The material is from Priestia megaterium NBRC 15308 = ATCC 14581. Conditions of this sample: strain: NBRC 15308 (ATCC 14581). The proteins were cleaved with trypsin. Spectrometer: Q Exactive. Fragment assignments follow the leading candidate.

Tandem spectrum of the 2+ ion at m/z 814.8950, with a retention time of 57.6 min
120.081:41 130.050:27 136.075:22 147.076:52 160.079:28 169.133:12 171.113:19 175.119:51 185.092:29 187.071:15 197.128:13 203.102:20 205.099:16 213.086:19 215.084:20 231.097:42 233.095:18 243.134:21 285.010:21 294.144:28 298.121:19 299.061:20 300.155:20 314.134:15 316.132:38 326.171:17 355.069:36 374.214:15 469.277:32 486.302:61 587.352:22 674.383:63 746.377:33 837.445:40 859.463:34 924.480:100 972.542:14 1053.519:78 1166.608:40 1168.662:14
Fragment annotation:
  175.119 y1
  486.302 y4
  587.352 y5
  674.383 y6
  837.445 y7
  924.480 y8
  1053.519 y9
  1166.608 y10
  233.095 b2
  469.277 y4-NH3
  215.084 b2-H2O
  316.132 b3-H2O
  205.099 a2
  185.092 TT-H2O internal
  203.102 TT internal
  213.086 TE-H2O internal
  231.097 TE internal
  243.134 EL internal
  300.155 TPT internal
  136.075 imm Y
Candidate: MTTELESYSTPTIR (confident, 99%)
Molecular formula: C69H113N17O26S | Theoretical neutral mass: 1627.7763 Da | Mass error: -0.5 ppm | Matched intensity: 61% | Bonds covered: 9 of 13 | Protein: Glutaredoxin family protein (BG04_3620, A0A0B6AS89) | Protein positions: 44-57 | Measured neutral mass: 1627.775 Da | Order taken from the database: M1-T2, T3-E4, P11-I13